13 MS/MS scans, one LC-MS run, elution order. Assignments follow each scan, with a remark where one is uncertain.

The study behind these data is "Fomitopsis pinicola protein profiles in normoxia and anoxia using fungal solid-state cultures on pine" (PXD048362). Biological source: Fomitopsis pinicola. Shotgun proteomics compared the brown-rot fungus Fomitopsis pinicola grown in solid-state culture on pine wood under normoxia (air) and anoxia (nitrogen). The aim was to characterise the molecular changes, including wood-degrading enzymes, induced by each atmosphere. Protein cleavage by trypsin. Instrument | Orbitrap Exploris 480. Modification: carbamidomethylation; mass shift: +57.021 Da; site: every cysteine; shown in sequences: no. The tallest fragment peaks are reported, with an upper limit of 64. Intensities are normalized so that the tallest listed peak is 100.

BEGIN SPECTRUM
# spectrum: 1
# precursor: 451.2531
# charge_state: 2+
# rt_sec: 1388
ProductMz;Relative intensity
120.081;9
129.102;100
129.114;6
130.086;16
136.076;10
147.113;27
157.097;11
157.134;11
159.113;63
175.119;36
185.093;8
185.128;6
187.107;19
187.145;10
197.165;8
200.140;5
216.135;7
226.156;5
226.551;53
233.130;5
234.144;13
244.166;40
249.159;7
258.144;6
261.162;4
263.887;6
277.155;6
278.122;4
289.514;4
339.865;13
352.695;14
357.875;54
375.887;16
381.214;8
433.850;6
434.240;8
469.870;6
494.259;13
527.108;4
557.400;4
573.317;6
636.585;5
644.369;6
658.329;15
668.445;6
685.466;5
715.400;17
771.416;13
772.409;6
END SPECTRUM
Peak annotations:
m/z 129.102: y1-H2O
m/z 130.086: y1-NH3
m/z 147.113: y1
m/z 159.113: a2
m/z 187.107: b2
m/z 226.156: y2-H2O
m/z 244.166: y2
m/z 258.144: b3
m/z 573.317: y5
m/z 644.369: y6
m/z 658.329: b7
m/z 715.400: y7
Proposed peptide: SVAALTDPK, confident
Intensity explained: 44%

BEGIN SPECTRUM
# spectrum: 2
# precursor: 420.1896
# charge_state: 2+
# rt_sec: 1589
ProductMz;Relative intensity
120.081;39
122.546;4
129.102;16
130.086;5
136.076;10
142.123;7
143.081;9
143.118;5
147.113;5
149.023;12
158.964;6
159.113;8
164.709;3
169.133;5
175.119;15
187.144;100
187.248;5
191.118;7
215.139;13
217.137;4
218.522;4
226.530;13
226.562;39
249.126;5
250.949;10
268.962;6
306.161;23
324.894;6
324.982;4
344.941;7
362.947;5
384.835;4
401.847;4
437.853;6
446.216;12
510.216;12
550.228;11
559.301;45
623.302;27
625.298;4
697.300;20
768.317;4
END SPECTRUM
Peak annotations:
m/z 120.081: imm(F)
m/z 143.081: b2
m/z 175.119: y1
m/z 306.161: y2
m/z 550.228: y4
m/z 697.300: y5
Proposed peptide: AAFEDMR, fairly confident
Intensity explained: 22%

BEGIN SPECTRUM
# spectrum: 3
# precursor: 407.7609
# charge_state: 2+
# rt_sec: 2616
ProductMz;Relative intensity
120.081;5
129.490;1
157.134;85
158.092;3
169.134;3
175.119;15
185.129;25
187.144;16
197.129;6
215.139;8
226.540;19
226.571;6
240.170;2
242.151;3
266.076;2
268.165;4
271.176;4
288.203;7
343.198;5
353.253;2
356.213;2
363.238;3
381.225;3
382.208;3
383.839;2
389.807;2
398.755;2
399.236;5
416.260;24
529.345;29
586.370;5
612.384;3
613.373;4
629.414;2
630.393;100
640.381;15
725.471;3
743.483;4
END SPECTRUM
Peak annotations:
m/z 157.134: a2
m/z 158.092: y1-NH3
m/z 175.119: y1
m/z 185.129: b2
m/z 187.144: internal-LT-CO
m/z 197.129: internal-LT-H2O
m/z 215.139: internal-LT
m/z 242.151: internal-LQ
m/z 268.165: b3-H2O
m/z 271.176: y2-NH3
m/z 288.203: y2
m/z 343.198: internal-TLQ
m/z 363.238: y6-H2O^2
m/z 398.755: p-H2O^2
m/z 399.236: y3-NH3
m/z 416.260: y3
m/z 529.345: y4
m/z 612.384: y5-H2O
m/z 613.373: y5-NH3
m/z 630.393: y5
m/z 725.471: y6-H2O
m/z 743.483: y6
Proposed peptide: ALTLQIR, confident
Intensity explained: 83%

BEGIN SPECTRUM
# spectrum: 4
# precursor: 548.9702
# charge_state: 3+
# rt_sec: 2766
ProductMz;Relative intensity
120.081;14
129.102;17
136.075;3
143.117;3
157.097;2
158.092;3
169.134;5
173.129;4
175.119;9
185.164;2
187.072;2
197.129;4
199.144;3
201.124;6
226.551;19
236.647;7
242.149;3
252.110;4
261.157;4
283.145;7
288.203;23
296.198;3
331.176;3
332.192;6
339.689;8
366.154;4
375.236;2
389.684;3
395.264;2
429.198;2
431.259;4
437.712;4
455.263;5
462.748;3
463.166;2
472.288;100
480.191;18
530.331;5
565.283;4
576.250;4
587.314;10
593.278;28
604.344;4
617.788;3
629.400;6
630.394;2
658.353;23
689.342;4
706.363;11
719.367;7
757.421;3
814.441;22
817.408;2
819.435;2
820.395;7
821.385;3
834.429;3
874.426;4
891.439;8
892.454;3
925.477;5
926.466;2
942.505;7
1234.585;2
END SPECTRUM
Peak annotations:
m/z 120.081: imm(F)
m/z 129.102: y1-H2O
m/z 261.157: y2
m/z 332.192: y3
m/z 431.259: y4
m/z 530.331: y5
m/z 629.400: y6
m/z 820.395: b7
Proposed peptide: VKDQDSFPVVVVANK, fairly confident
Intensity explained: 12%
Probable co-eluting peptide: NNHNILQGVADPSLR, charge 3, m/z 549.96; its peaks: y1 175.119, y2 288.203, b3 366.154, y3 375.236, y4 472.288, y5 587.314, b5 593.278, y6 658.353, b6 706.363, y7 757.421, y8 814.441, b7 834.429, y9 942.505

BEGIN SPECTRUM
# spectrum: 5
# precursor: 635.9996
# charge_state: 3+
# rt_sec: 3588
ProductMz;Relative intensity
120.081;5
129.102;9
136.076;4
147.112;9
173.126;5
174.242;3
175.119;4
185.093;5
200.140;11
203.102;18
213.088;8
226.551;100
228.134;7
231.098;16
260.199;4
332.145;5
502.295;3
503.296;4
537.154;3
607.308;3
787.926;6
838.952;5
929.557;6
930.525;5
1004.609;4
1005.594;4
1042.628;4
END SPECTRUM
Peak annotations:
m/z 129.102: y1-H2O
m/z 147.112: y1
m/z 203.102: a2
m/z 213.088: b2-H2O
m/z 231.098: b2
m/z 260.199: y2
m/z 332.145: b3
m/z 787.926: y14^2
m/z 1004.609: y9
Proposed peptide: TETPDLNMTVTKDSLLK, fairly confident
Intensity explained: 30%

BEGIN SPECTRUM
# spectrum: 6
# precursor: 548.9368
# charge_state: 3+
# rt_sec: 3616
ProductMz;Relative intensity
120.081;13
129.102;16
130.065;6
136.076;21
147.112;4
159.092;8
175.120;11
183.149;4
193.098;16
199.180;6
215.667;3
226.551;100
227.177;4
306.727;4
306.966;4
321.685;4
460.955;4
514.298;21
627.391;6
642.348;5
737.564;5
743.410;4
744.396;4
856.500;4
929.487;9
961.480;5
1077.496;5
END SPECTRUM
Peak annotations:
m/z 136.076: imm(Y)
m/z 159.092: imm(W)
m/z 175.120: y1
m/z 193.098: a2
m/z 321.685: y5^2
m/z 743.410: y6
m/z 929.487: y7
Proposed peptide: GYNMIHWTPLQER, fairly confident
Intensity explained: 25%

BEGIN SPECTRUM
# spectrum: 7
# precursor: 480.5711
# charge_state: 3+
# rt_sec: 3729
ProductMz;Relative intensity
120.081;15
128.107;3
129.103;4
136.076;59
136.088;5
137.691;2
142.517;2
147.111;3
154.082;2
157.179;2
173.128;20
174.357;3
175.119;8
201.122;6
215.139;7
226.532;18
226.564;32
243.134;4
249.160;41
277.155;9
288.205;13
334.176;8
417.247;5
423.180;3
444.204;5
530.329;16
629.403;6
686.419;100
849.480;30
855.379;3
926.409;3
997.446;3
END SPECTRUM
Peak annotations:
m/z 120.081: imm(F)
m/z 136.076: imm(Y)
m/z 147.111: y1
m/z 173.128: a2
m/z 201.122: b2
m/z 444.204: y3
m/z 855.379: y6
m/z 926.409: y7
m/z 997.446: y8
Proposed peptide: SLELAAYFTHCK, confident
Intensity explained: 26%

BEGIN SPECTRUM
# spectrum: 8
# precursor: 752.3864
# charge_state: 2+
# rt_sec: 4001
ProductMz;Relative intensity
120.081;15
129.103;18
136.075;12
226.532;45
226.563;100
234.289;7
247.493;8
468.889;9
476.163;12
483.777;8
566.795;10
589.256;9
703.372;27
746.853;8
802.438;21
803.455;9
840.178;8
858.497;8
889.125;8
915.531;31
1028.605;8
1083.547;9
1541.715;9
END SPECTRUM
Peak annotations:
m/z 476.163: b5
m/z 589.256: b6
m/z 703.372: y7
m/z 802.438: y8
m/z 915.531: y9
m/z 1028.605: y10
Proposed peptide: TGDSDILVATDLAGR, fairly confident
Intensity explained: 27%

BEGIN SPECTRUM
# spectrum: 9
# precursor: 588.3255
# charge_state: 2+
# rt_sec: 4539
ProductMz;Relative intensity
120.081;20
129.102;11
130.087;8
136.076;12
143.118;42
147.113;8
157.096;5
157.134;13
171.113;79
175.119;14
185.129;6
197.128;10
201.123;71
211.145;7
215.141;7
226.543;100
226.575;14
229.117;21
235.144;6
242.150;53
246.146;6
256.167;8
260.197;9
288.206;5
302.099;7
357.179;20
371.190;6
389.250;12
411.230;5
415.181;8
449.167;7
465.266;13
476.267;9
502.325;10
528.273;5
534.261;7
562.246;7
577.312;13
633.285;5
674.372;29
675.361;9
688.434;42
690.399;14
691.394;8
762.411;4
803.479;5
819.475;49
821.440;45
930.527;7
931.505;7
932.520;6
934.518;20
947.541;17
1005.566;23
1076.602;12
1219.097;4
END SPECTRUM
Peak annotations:
m/z 175.119: y1
m/z 201.123: a2
m/z 229.117: b2
m/z 288.206: y2
m/z 357.179: b3
m/z 389.250: y3
m/z 465.266: y8-H2O^2
m/z 502.325: y4
m/z 688.434: y6
m/z 819.475: y7
m/z 947.541: y8
Proposed peptide: DLQMVSITLR, confident
Intensity explained: 28%
Probable co-eluting peptide: VAALFGDELLK, charge 2, m/z 588.34; its peaks: y1 147.113, b2 171.113, b3 242.150, y2 260.197, y6 674.372, y7 821.440, y8 934.518, y9 1005.566, y10 1076.602

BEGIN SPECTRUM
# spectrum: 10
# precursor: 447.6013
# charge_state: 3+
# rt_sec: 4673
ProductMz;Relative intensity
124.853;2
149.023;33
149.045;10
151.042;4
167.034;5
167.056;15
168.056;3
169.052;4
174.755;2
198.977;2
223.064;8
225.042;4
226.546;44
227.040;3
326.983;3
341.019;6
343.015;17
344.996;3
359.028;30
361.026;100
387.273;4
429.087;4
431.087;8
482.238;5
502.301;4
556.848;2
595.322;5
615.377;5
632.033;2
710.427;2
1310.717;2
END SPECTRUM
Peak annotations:
m/z 387.273: y3
m/z 482.238: b4-H2O
m/z 502.301: y4
m/z 556.848: y9^2
m/z 595.322: b5-H2O
m/z 615.377: y5
Proposed peptide: EVDRLLLDLVR, fairly confident
Intensity explained: 8%

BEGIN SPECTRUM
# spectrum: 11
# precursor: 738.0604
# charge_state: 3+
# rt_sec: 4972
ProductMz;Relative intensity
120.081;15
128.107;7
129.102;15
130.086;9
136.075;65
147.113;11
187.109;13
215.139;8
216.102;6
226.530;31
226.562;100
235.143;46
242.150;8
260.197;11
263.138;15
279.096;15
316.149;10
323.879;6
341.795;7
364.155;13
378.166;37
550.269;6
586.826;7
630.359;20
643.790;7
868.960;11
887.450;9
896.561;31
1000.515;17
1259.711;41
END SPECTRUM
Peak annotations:
m/z 120.081: imm(F)
m/z 129.102: y1-H2O
m/z 130.086: y1-NH3
m/z 136.075: imm(Y)
m/z 147.113: y1
m/z 235.143: a2
m/z 260.197: y2
m/z 263.138: b2
m/z 279.096: internal-YD
m/z 316.149: internal-DVT
m/z 378.166: b3
m/z 630.359: y12^2
m/z 896.561: y9
m/z 1259.711: y12
Proposed peptide: VYDVTDFLPEHPGGQAIILK, fairly confident
Intensity explained: 57%

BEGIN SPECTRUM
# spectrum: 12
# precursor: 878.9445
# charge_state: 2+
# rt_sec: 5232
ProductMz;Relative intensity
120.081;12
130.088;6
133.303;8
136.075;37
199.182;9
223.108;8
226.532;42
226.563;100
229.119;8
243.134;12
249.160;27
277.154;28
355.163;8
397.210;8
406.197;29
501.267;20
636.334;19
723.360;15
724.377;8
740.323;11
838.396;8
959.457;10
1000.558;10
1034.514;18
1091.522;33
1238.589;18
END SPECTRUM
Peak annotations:
m/z 120.081: imm(F)
m/z 130.088: y1-NH3
m/z 136.075: imm(Y)
m/z 243.134: internal-LE
m/z 249.160: a2
m/z 277.154: b2
m/z 406.197: b3
m/z 501.267: b4-H2O
m/z 636.334: y6
m/z 723.360: b6
m/z 838.396: y8
m/z 1034.514: b9
m/z 1091.522: y11
m/z 1238.589: y12
Proposed peptide: YLELFGPVDSPASSFK, confident
Intensity explained: 55%

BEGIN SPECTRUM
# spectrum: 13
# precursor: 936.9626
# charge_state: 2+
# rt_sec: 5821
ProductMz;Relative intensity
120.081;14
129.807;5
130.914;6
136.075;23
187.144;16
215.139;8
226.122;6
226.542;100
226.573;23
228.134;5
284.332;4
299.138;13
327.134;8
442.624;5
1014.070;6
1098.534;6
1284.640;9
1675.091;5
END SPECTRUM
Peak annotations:
m/z 120.081: imm(F)
m/z 136.075: imm(Y)
m/z 187.144: a2
m/z 215.139: b2
m/z 1098.534: y9
m/z 1284.640: y10
Proposed peptide: TLNPYWNESFDIFVK, tentative